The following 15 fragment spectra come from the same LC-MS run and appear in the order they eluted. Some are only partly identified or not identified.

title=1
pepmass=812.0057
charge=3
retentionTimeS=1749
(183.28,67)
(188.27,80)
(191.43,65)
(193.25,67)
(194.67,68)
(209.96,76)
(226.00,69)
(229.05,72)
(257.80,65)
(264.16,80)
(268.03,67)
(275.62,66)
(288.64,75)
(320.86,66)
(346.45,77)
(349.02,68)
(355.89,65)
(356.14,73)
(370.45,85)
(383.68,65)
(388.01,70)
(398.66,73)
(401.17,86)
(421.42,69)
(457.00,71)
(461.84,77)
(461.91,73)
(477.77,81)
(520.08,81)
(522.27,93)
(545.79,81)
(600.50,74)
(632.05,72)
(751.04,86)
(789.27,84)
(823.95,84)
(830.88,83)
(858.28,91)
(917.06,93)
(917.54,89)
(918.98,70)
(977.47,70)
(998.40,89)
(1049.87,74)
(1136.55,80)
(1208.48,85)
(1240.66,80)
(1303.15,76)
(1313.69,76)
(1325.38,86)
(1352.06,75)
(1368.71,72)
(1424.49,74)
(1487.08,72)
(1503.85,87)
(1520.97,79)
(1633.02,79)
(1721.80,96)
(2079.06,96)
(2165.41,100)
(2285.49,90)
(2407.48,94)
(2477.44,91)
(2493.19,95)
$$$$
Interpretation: no peptide assigned

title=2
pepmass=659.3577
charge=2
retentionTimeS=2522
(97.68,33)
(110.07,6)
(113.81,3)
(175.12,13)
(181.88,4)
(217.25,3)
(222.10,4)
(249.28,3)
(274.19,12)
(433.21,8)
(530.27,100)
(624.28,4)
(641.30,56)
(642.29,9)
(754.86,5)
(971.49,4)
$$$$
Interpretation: unidentified

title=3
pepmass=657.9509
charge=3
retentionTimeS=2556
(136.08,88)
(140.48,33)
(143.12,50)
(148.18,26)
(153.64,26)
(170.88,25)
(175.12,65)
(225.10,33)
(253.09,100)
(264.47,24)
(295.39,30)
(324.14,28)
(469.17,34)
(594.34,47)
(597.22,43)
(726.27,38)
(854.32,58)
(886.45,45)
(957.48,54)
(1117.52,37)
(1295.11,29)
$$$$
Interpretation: no reliable match

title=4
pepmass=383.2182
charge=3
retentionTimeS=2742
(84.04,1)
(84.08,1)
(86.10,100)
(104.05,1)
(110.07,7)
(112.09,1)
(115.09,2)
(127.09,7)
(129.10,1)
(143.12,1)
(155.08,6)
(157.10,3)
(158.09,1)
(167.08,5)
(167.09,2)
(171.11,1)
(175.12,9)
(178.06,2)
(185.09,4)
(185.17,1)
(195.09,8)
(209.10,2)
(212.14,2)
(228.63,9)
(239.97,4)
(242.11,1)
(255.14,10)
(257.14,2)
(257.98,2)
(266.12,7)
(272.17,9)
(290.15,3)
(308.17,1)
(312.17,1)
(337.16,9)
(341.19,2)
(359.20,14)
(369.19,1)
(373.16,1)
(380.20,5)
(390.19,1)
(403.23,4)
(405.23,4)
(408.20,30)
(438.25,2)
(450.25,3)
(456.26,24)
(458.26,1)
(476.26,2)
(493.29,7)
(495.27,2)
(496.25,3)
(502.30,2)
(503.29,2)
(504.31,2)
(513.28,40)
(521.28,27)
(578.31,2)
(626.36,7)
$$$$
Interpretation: unknown
Seems to contain ions of: GHAAAILGPSPR/3 at m/z 382.88, with y(1) at 175.12, b(2) at 195.09, b(3) at 266.12, y(2) at 272.17, b(4) at 337.16, y(3) at 359.20, b(5) at 408.20, y(4) at 456.26, y(5) at 513.28, b(6) at 521.28, y(6) at 626.36

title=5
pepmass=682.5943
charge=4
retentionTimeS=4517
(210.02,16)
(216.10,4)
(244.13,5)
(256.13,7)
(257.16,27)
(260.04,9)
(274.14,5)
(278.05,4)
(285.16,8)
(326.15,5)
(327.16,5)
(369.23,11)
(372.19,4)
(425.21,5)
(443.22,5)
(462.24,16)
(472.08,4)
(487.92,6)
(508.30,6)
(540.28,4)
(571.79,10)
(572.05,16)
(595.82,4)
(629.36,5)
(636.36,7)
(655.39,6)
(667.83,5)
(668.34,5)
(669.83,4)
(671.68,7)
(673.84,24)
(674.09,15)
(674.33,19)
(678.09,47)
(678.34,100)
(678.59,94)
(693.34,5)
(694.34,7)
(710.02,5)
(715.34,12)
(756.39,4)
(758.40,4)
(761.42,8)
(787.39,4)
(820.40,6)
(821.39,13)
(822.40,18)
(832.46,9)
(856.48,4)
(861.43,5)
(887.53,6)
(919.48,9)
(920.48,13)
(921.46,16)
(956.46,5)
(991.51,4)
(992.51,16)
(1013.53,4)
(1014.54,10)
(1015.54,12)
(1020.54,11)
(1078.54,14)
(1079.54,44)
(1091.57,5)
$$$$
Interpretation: QSLDRDALTHERDISSSYQRPPR
Confidence: fair, 80%
Not ruled out: something else (speculative, 20%)
Peak assignments: y(3) at 369.23, y(10)²⁺ at 595.82, y(12)³⁺ at 487.92, y(17)³⁺ at 671.68, y(18)³⁺ at 710.02, b(2) at 216.10, b(6) at 715.34, b(17)²⁺ at 956.46, y(4)-NH3 at 508.30, y(5)-NH3 at 636.36, y(13)-NH3²⁺ at 787.39, parent-H2O⁴⁺ at 678.09, parent-NH3⁴⁺ at 678.34, parent-NH3⁴⁺ iso1 at 678.59

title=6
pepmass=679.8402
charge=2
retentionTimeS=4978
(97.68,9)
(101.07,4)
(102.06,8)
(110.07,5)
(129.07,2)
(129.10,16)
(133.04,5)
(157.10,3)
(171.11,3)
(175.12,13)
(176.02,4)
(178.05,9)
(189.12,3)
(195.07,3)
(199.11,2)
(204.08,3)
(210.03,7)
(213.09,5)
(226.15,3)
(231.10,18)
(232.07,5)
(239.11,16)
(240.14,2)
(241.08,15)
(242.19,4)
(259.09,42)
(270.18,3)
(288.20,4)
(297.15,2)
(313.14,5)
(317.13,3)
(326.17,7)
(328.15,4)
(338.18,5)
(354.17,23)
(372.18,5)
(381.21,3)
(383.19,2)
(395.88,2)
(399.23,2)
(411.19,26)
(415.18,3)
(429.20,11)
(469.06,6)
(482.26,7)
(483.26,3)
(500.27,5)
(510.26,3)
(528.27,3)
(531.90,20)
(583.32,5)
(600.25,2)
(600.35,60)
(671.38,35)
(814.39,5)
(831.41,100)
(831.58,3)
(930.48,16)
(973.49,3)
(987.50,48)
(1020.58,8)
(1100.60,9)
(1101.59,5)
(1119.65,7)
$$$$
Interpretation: no confident match

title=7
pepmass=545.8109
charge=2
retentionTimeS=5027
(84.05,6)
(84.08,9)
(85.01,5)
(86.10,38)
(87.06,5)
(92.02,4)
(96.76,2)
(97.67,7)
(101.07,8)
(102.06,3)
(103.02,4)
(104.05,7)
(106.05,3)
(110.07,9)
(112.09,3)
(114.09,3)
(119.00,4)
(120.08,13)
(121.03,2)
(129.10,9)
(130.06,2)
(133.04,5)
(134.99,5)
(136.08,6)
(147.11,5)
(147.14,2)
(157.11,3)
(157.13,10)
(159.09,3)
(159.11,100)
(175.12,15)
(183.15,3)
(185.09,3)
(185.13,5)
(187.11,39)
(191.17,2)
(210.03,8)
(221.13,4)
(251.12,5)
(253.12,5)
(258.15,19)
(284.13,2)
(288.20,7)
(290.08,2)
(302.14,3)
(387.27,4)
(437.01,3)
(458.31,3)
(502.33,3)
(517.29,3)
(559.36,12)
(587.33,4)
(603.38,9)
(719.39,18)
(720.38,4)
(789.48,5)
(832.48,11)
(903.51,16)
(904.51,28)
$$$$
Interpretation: SVALC(cam)TAVLR isolated at M+1
Confidence: good, 90%
Not ruled out: none
Peak assignments: y(1) at 175.12, y(2) at 288.20, y(3) at 387.27, y(4) at 458.31, y(5) at 559.36, y(6) at 719.39, y(7) at 832.48, y(8) at 903.51, b(2) at 187.11, b(3) at 258.15, y(1)-H2O at 157.11, a(2) at 159.11, int AL-CO at 157.13, int AL at 185.13, imm L/I at 86.10, imm R-NH3 at 112.09, imm C(cam) at 133.04, y(8) iso1 at 904.51

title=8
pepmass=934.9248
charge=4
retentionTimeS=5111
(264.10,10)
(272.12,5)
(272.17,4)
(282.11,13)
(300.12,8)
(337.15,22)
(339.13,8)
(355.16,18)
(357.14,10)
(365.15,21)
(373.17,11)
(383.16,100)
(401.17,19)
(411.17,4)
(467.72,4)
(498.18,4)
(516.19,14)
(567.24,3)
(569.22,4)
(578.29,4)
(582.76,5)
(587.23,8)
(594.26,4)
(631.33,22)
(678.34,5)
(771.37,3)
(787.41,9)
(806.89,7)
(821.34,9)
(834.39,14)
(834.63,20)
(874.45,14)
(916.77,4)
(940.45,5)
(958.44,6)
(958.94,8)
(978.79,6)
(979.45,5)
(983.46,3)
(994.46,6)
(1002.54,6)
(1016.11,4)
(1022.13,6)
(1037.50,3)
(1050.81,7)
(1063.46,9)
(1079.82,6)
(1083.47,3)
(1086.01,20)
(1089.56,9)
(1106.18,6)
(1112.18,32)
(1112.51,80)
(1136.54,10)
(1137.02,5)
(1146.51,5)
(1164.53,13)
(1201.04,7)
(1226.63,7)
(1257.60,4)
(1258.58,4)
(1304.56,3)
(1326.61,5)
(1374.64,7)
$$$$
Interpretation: no confident match

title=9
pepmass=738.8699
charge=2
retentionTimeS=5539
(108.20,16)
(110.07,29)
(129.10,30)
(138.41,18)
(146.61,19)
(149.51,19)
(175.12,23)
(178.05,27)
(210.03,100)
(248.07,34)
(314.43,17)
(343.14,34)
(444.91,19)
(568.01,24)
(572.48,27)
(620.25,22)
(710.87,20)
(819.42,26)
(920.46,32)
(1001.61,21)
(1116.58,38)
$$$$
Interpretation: C(cam)SLPVTGLNC(cam)VTR
Confidence: good, 90%
Not ruled out: none
Peak assignments: y(1) at 175.12, y(7) at 819.42, y(8) at 920.46, y(10) at 1116.58, b(2) at 248.07, b(3)-H2O at 343.14

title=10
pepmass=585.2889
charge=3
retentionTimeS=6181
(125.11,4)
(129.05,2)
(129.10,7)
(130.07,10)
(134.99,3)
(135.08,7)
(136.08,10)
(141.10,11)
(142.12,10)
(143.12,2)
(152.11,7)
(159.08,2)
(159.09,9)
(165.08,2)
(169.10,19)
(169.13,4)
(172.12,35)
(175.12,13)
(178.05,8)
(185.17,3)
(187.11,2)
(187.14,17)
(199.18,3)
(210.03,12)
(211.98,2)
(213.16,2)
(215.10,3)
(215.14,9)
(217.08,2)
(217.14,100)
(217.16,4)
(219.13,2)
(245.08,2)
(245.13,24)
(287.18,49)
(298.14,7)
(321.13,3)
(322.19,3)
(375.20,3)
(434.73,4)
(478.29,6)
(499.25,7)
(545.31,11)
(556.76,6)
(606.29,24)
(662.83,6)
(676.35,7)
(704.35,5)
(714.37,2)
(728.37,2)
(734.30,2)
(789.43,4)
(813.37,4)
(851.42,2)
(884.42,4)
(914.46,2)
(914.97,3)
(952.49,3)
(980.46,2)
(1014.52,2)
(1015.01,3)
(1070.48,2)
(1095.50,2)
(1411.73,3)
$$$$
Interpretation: no reliable match

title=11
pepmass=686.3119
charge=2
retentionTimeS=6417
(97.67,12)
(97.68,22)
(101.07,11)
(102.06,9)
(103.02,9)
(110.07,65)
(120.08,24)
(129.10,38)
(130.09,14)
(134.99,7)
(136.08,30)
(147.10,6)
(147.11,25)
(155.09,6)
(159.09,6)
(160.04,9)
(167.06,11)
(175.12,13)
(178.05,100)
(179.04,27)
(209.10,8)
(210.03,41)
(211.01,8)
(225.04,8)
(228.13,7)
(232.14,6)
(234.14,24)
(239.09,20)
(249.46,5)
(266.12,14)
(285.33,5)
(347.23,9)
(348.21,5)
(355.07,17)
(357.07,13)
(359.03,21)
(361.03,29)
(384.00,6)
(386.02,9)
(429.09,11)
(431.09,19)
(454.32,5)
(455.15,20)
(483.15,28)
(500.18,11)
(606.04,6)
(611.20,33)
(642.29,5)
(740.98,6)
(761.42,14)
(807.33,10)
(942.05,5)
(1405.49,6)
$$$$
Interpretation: none found

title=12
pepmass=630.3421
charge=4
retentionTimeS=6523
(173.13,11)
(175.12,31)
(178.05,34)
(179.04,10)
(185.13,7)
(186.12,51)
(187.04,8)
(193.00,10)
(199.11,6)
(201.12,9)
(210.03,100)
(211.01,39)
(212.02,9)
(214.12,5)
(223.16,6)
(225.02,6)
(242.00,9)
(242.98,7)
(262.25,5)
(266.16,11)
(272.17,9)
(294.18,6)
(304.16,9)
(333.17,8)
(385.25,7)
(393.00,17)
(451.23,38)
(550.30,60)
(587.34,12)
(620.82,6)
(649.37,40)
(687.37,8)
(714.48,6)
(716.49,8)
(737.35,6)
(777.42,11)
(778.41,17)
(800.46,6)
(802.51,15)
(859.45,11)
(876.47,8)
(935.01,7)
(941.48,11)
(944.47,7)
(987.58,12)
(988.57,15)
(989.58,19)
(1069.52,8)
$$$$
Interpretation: unidentified

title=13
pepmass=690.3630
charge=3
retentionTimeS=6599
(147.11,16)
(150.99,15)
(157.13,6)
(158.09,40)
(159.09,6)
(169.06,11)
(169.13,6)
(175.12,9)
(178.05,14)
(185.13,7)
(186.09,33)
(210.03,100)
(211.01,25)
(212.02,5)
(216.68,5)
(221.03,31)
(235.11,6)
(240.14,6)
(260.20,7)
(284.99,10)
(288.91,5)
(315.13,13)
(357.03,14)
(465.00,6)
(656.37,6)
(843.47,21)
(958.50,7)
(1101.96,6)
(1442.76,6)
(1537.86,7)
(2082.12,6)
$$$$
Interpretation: NAEANAIEKGLDPNQMIIK
Confidence: good, 90%
Not ruled out: none
Peak assignments: y(1) at 147.11, y(2) at 260.20, y(7) at 843.47, y(8) at 958.50, b(2) at 186.09, b(3) at 315.13, b(2)-NH3 at 169.06, a(2) at 158.09

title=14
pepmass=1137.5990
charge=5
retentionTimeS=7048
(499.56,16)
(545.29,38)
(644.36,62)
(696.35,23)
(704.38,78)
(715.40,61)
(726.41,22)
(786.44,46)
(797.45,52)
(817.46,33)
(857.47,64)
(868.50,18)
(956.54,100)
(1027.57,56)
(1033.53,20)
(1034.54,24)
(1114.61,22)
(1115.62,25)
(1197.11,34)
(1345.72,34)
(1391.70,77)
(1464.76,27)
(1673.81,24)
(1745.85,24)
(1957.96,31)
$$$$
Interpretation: unknown

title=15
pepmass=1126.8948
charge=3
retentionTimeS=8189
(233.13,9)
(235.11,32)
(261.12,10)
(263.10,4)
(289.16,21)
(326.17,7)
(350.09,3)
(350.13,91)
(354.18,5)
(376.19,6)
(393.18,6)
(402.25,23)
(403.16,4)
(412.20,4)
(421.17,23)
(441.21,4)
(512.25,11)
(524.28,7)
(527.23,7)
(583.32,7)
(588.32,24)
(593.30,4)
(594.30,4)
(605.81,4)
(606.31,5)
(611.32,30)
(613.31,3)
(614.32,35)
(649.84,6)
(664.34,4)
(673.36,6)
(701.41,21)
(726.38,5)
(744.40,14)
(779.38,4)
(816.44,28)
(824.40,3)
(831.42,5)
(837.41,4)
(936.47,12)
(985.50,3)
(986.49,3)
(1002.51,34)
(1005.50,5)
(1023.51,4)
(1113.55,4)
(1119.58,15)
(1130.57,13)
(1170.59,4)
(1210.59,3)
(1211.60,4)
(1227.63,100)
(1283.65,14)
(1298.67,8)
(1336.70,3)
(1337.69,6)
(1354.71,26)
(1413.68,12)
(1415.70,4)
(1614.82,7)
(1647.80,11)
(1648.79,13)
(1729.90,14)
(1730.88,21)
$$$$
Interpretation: unknown

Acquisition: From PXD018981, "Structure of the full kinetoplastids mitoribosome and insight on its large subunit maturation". The study covers Leishmania tarentolae and Trypanosoma cruzi cruzi. The enzyme used for digestion was trypsin. Note that the data were acquired on Q Exactive with HCD fragmentation.